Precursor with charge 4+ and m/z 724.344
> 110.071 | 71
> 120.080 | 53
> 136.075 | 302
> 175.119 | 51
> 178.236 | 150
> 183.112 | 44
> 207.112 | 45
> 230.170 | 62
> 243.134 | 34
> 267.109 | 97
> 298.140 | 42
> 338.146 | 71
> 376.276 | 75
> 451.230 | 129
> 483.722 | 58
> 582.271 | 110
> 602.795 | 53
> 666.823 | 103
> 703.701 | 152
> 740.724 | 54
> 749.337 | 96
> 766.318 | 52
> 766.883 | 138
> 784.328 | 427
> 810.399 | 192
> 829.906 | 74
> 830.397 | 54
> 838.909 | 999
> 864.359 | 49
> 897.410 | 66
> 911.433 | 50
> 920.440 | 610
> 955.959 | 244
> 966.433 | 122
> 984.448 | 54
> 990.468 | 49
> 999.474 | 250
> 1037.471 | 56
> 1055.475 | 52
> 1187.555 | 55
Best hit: HEALMSDLSAYGSSIQALRDQAQSC[Carbamidomethyl]R (0.99)
Share of listed intensity explained: 87% | Backbone bonds with an ion: 16 of 25 | Protein: Spectrin alpha, non-erythrocytic 1 (SPTAN1, A0ABI8AFI9) | Residues: 932-957 | Measured neutral mass: 2893.347 Da | Stretches of unproven order: H1-E2, S6-D7, S14-I15, A17-R19, Q21-C25
Assignments: y1 at 175.119 | y6 at 749.337 | y7 at 864.359 | y10^2 at 602.795 | y11^2 at 666.823 | y13^2 at 766.883 | y14^2 at 810.399 | y15^2 at 838.909 | y16^2 at 920.440 | y17^2 at 955.959 | y18^2 at 999.474 | b2 at 267.109 | b3 at 338.146 | b4 at 451.230 | b5 at 582.271 | b7 at 784.328 | b8 at 897.410 | b9 at 984.448 | b10 at 1055.475 | y10-NH3 at 1187.555 | y15-H2O^2 at 829.906 | y15-NH3^2 at 830.397 | y16-H2O^2 at 911.433 | y18-H2O^2 at 990.468 | b7-H2O at 766.318 | b9-H2O at 966.433 | b9-H2O^2 at 483.722 | b10-H2O at 1037.471 | immonium H at 110.071 | immonium Y at 136.075

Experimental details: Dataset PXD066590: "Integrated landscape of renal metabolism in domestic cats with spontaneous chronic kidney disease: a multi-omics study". The sample was taken from Felis catus. Recorded for this sample: material: kidney medulla. Proteolytic enzyme: trypsin. Measurements were performed with Orbitrap Fusion Lumos as the instrument.